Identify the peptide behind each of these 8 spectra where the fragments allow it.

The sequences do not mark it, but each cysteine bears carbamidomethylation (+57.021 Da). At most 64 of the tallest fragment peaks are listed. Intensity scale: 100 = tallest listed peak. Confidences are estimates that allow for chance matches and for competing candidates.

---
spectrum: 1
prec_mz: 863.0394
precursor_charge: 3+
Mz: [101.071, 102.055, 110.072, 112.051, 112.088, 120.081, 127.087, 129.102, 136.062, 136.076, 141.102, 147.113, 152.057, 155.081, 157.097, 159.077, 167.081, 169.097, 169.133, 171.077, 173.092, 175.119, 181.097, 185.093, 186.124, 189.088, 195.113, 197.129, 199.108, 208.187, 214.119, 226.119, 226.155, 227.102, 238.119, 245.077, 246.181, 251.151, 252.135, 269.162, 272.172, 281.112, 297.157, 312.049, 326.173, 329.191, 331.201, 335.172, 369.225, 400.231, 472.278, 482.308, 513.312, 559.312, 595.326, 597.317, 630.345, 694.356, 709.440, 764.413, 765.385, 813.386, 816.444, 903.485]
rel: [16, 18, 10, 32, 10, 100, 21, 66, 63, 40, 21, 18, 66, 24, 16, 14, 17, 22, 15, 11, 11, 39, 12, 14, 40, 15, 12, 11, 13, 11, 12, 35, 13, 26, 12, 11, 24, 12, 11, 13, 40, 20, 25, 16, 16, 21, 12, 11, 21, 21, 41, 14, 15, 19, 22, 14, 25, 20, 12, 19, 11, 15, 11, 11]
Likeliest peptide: GVS(+79.97)APSSTTGVDADDDESSVASPEVK, unlikely, 30%; GVSAPSS(+79.97)TTGVDADDDESSVASPEVK, unlikely, 15%; GVSAPS(+79.97)STTGVDADDDESSVASPEVK, unlikely, 15%; GVSAPSST(+79.97)TGVDADDDESSVASPEVK, unlikely, 10%
Identified fragments (first sequence):
- 102.055: Imm-E
- 129.102: a2
- 147.113: y1
- 157.097: b2
- 226.119: b3-H3PO4
- 246.181: y2
- 297.157: b4-H3PO4
- 326.173: internal-PEV
- 472.278: y4
- 559.312: y5
- 630.345: y6
- 816.444: y8
- 903.485: y9

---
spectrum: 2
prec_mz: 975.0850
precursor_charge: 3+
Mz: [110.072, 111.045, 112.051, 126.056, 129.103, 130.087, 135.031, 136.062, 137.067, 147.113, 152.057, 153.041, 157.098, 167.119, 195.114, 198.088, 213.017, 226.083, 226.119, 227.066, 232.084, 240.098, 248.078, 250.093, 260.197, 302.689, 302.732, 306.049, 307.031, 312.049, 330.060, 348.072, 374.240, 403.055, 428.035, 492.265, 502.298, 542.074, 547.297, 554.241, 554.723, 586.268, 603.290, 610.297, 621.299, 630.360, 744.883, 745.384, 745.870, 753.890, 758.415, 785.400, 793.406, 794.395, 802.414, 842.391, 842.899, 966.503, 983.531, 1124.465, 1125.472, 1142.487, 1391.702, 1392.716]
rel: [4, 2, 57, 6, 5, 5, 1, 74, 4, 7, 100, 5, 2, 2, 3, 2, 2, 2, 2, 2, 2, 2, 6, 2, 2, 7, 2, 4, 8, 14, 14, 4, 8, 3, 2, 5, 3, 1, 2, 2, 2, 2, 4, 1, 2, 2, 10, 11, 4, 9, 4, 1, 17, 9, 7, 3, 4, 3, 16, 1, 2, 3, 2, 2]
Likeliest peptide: T(+79.97)MTHTATSNTNPPPS(+79.97)NQPQQQQGGIK, unlikely, 35%; TMTHT(+79.97)ATSNTNPPPS(+79.97)NQPQQQQGGIK, unlikely, 15%; TMT(+79.97)HTATSNTNPPPS(+79.97)NQPQQQQGGIK, unlikely, 15%; TMTHTAT(+79.97)SNTNPPPS(+79.97)NQPQQQQGGIK, unlikely, 10%
Identified fragments (first sequence):
- 110.072: Imm-H
- 129.103: y1-H2O
- 130.087: y1-NH3
- 147.113: y1
- 260.197: y2
- 374.240: y4
- 492.265: y9++
- 502.298: y5
- 554.241: b5-H3PO4
- 630.360: y6
- 744.883: y14-H3PO4++
- 745.384: y14-H3PO4++ isotope
- 758.415: y7
- 793.406: y15-H3PO4++
- 842.391: y15++
- 842.899: y15++ isotope
- 966.503: y9-NH3
- 983.531: y9
- 1142.487: b11-H3PO4
- 1391.702: y13-H3PO4
- 1392.716: y13-H3PO4 isotope

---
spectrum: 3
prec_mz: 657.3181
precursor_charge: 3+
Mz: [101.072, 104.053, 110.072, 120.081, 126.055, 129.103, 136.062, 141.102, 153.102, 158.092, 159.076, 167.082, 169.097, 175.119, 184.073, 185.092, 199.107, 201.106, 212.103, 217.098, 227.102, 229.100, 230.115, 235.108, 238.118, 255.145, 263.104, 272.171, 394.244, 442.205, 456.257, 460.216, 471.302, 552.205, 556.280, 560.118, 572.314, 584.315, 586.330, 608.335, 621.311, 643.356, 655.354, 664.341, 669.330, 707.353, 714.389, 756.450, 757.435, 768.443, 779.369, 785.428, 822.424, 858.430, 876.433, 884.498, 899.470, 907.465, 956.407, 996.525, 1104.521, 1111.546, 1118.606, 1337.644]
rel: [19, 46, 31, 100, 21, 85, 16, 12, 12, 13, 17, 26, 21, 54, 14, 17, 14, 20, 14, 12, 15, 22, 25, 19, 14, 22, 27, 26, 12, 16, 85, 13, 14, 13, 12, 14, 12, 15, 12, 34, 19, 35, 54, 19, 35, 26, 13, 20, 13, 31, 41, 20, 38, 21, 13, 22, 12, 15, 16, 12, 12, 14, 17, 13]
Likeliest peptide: AVS(+79.97)HPFPASPMIAQPSPR, likely, 80%; AVSHPFPAS(+79.97)PMIAQPSPR, unlikely, 20%
Identified fragments (first sequence):
- 101.072: Imm-Q
- 104.053: Imm-M
- 110.072: Imm-H
- 120.081: Imm-F
- 153.102: b2-H2O
- 158.092: y1-NH3
- 175.119: y1
- 255.145: y2-NH3
- 272.171: y2
- 456.257: y4
- 584.315: y5
- 621.311: b6-H3PO4
- 655.354: y6
- 768.443: y7
- 876.433: b9-H3PO4
- 899.470: y8
- 956.407: b9-H2O
- 996.525: y9
- 1104.521: b11-H3PO4

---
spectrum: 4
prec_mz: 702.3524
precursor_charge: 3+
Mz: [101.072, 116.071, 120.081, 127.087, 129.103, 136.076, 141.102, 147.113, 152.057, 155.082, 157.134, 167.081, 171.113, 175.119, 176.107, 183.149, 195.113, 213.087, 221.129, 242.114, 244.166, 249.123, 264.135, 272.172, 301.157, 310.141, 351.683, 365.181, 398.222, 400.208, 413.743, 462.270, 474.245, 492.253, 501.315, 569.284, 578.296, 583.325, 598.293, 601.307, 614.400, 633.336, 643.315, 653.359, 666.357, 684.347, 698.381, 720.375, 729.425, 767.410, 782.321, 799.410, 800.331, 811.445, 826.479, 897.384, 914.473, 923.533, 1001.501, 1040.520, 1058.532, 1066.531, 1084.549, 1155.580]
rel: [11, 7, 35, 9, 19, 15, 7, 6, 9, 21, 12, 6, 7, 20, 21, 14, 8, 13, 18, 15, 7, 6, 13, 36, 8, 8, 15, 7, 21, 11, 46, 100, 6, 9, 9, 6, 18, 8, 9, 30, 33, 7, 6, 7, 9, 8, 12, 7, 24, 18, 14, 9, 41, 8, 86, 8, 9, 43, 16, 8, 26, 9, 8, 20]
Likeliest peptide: S(+79.97)FTRLDPPSTPPDITRPK, likely, 80%; SFT(+79.97)RLDPPSTPPDITRPK, unlikely, 20%
Identified fragments (first sequence):
- 120.081: Imm-F
- 129.103: y1-H2O
- 147.113: y1
- 195.113: internal-PP
- 213.087: internal-DP
- 221.129: internal-FT-CO
- 244.166: y2
- 249.123: internal-FT
- 310.141: internal-DPP
- 351.683: b6-H3PO4++
- 400.208: b7-H3PO4++
- 413.743: y7++
- 462.270: y8++
- 474.245: b4-H3PO4
- 492.253: b9-H3PO4++
- 501.315: y4
- 614.400: y5
- 653.359: y12++
- 729.425: y6
- 782.321: b6-H2O
- 799.410: b7-H3PO4
- 800.331: b6
- 826.479: y7
- 897.384: b7
- 923.533: y8
- 1084.549: b10-H3PO4

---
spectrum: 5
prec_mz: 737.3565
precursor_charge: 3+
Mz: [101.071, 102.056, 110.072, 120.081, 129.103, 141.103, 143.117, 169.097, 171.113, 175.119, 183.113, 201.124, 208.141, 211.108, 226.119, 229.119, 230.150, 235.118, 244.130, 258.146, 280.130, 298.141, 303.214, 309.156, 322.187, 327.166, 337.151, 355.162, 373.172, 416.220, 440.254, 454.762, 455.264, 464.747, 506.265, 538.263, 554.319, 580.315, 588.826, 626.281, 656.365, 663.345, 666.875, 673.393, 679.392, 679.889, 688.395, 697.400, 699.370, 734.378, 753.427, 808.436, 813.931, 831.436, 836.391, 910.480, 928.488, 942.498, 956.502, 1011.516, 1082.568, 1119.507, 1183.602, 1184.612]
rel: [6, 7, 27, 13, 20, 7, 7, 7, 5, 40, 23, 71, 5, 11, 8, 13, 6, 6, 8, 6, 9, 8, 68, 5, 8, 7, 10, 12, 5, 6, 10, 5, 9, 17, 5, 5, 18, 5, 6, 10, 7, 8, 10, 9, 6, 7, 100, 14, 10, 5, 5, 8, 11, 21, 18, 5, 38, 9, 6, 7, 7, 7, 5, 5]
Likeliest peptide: EVSGISLDKTAT(+79.97)PPATSGDKR, probable, 90%
Identified fragments:
- 102.056: a1
- 141.103: internal-PA-CO
- 143.117: internal-GI-CO
- 169.097: internal-PA
- 171.113: internal-GI
- 175.119: y1
- 201.124: a2
- 211.108: b2-H2O
- 229.119: b2
- 230.150: internal-KT
- 244.130: internal-DK
- 258.146: internal-SGI
- 298.141: b3-H2O
- 303.214: y2
- 355.162: b4-H2O
- 373.172: b4
- 416.220: y8++
- 464.747: y9++
- 506.265: y10-H3PO4++
- 663.345: y6
- 734.378: y7
- 813.931: y16-H3PO4++
- 831.436: y8
- 910.480: y9-H2O
- 928.488: y9
- 942.498: y19-H3PO4++
- 1011.516: y10-H3PO4
- 1082.568: y11-H3PO4
- 1183.602: y12-H3PO4
- 1184.612: b12-H3PO4

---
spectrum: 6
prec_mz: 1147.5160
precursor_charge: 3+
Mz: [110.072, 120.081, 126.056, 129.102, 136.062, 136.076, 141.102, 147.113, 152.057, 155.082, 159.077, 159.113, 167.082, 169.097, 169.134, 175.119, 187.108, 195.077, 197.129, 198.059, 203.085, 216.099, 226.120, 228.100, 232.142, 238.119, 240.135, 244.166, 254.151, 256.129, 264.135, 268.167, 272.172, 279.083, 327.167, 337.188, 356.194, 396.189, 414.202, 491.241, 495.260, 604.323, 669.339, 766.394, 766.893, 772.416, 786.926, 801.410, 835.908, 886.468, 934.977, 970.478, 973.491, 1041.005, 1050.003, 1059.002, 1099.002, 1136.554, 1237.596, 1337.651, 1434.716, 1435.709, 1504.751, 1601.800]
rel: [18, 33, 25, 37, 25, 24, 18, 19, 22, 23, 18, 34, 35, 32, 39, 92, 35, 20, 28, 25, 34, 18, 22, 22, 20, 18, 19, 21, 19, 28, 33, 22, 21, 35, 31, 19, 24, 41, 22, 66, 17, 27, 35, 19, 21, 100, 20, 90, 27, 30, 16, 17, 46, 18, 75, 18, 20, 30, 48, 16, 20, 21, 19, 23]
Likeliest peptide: SVSAS(+79.97)VGPVAEGDESADNSPPGLTYSNPAINMAR, unlikely, 30%; SVS(+79.97)ASVGPVAEGDESADNSPPGLTYSNPAINMAR, unlikely, 25%; SVSASVGPVAEGDESADNS(+79.97)PPGLTYSNPAINMAR, unlikely, 15%; S(+79.97)VSASVGPVAEGDESADNSPPGLTYSNPAINMAR, unlikely, 15%
Identified fragments (first sequence):
- 136.076: Imm-Y
- 155.082: internal-GP
- 159.077: internal-SA
- 159.113: a2
- 169.097: b2-H2O
- 169.134: internal-PV-CO
- 175.119: y1
- 187.108: b2
- 197.129: internal-PV
- 203.085: internal-MA
- 254.151: internal-VGP
- 256.129: b3-H2O
- 268.167: internal-PVA
- 327.167: b4-H2O
- 396.189: internal-NSPP
- 414.202: b5-H3PO4
- 491.241: y4
- 604.323: y5
- 772.416: y7
- 801.410: y15++
- 886.468: y8
- 973.491: y9
- 1136.554: y10
- 1237.596: y11
- 1504.751: y14
- 1601.800: y15

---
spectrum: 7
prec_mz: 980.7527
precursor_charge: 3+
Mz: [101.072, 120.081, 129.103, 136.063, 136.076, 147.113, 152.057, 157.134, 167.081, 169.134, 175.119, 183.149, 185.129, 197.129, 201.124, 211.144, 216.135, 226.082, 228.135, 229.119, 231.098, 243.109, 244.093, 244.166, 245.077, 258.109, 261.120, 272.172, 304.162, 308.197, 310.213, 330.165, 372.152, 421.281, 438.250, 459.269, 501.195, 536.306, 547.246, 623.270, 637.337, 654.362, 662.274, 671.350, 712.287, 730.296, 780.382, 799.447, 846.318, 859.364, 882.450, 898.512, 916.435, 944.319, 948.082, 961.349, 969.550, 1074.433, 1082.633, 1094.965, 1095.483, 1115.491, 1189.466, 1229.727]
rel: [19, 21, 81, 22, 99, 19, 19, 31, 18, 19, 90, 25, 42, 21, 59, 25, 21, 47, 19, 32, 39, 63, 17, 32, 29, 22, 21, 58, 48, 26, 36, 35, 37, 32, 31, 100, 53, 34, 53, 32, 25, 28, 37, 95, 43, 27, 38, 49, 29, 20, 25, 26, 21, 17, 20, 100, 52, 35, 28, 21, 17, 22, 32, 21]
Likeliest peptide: AIINQNPPLIDEDGYDIDS(+79.97)DDNEER, probable, 90%
Identified fragments:
- 101.072: Imm-Q
- 136.076: Imm-Y
- 157.134: a2
- 175.119: y1
- 185.129: b2
- 304.162: y2
- 308.197: internal-PPL
- 421.281: internal-PPLI
- 536.306: internal-PPLID
- 547.246: y4
- 637.337: b6-NH3
- 654.362: b6
- 662.274: y5
- 846.318: y7-H3PO4
- 961.349: y8-H3PO4
- 1074.433: y9-H3PO4
- 1094.965: y19-H3PO4++
- 1189.466: y10-H3PO4

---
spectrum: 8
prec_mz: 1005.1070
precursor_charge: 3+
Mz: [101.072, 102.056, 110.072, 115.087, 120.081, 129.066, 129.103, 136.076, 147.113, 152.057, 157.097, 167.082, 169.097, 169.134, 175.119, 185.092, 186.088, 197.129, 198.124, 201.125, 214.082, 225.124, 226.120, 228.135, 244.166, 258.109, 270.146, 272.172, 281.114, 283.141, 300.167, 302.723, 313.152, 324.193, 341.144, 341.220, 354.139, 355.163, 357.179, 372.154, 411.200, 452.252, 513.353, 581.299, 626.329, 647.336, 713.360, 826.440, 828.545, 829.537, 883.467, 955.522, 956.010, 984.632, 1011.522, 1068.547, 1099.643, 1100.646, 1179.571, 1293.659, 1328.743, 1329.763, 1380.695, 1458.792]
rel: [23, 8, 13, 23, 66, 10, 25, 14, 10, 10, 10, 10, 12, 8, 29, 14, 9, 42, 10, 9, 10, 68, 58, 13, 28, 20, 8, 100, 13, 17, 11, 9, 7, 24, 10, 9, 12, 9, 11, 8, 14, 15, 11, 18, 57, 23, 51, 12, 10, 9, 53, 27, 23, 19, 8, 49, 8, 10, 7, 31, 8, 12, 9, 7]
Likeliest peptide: SGSSANM(+15.99)YAHS(+79.97)PSLFSPQGQGLSPQEPR, possible, 55%; SGSSANM(+15.99)YAHSPS(+79.97)LFSPQGQGLSPQEPR, unlikely, 10%; SGSS(+79.97)ANM(+15.99)YAHSPSLFSPQGQGLSPQEPR, unlikely, 5%; SGS(+79.97)SANM(+15.99)YAHSPSLFSPQGQGLSPQEPR, unlikely, 5%
Identified fragments (first sequence):
- 101.072: Imm-Q
- 102.056: Imm-E
- 110.072: Imm-H
- 120.081: Imm-F
- 136.076: Imm-Y
- 157.097: internal-PS-CO
- 167.082: internal-PS-H2O
- 175.119: y1
- 185.092: internal-PS
- 186.088: internal-AN
- 198.124: internal-PQ-CO
- 201.125: internal-SL
- 214.082: b3-H2O
- 226.120: internal-PQ
- 258.109: internal-QE
- 272.172: y2
- 283.141: internal-PQG
- 313.152: internal-SPQ
- 355.163: internal-PQE
- 357.179: y6++
- 372.154: b5-H2O
- 411.200: internal-PQGQ
- 626.329: y5
- 647.336: y12++
- 713.360: y6
- 826.440: y7
- 883.467: y8
- 1011.522: y9
- 1068.547: y10
- 1179.571: y11-NH3
- 1293.659: y12
- 1380.695: y13

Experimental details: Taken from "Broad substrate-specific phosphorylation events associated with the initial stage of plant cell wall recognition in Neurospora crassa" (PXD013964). The sample analysed here came from Neurospora crassa. Protease used: trypsin. The experiment used Q Exactive as its mass spectrometer.